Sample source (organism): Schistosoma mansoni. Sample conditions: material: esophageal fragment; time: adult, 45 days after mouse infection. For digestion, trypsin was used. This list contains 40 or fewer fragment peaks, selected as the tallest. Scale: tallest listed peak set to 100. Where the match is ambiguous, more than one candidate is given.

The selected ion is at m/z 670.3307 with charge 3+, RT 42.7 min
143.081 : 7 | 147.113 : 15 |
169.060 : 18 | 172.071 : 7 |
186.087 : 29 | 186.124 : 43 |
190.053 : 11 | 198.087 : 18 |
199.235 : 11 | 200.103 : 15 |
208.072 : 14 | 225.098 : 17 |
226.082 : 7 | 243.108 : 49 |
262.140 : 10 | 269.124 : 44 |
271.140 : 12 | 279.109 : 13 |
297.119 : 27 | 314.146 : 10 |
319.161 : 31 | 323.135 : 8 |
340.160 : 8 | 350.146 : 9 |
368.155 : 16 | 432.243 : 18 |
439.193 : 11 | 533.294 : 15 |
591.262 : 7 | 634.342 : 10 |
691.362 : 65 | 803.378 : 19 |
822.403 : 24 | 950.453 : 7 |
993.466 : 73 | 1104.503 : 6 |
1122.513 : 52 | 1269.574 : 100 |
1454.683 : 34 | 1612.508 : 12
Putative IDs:
* ANGAAAVGKFEGNMGTTLGDK: 0.99
Mods: none | Formula: C84H137N25O30S | Calculated mass: 2007.9684 Da | Protein: Fructose-bisphosphate aldolase (P53442) | Protein positions: 334-354 | Protein's organism: Schistosoma mansoni | Order not shown by the fragments: A1-N2, A5-V7, G8-K9, G12-N13
Annotation: y1 (147.113), y2 (262.140), y3 (319.161), y4 (432.243), y5 (533.294), y6 (634.342), y7 (691.362), y8 (822.403), y10 (993.466), y11 (1122.513), y12 (1269.574), y14 (1454.683), b2 (186.087), b3 (243.108), b4 (314.146), y11-H2O (1104.503), b2-NH3 (169.060), b3-H2O (225.098), b3-NH3 (226.082), b4-NH3 (297.119), b5-NH3 (368.155), b6-NH3 (439.193), internal-AA (143.081), internal-NG (172.071), internal-GK (186.124), internal-GAA (200.103), internal-GAAA (271.140)